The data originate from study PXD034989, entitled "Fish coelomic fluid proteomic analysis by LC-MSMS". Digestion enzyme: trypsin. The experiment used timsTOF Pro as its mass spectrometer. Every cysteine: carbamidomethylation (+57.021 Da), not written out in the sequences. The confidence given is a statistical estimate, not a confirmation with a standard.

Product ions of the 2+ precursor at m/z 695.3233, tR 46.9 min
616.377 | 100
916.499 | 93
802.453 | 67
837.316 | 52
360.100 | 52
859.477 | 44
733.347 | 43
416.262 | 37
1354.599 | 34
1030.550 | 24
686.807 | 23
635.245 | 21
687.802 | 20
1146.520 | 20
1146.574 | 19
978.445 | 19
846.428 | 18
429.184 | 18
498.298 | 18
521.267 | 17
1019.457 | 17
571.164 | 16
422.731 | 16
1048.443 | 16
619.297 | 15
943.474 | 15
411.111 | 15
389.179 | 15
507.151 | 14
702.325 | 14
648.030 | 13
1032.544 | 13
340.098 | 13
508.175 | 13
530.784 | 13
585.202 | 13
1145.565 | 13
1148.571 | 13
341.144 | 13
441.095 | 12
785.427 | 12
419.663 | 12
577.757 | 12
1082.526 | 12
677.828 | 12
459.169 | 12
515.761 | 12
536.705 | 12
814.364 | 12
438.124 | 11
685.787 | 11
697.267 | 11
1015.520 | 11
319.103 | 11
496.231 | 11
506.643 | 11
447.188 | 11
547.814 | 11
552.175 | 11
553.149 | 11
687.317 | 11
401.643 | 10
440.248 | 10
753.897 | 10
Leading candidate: DEDNGGWTVIQR
Chance of being right: 0.99
Molecular formula: C58H88N18O22
Monoisotopic mass: 1388.6321 Da
Error: -0.0 ppm
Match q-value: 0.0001
Marked peaks: 416.262 -> y3 | 616.377 -> y5 | 802.453 -> y6 | 859.477 -> y7 | 916.499 -> y8 | 1030.550 -> y9 | 1145.565 -> y10 | 360.100 -> b3 | 498.298 -> y4-NH3 | 785.427 -> y6-NH3 | 571.164 -> b6-NH3 | 686.807 -> parent-NH3++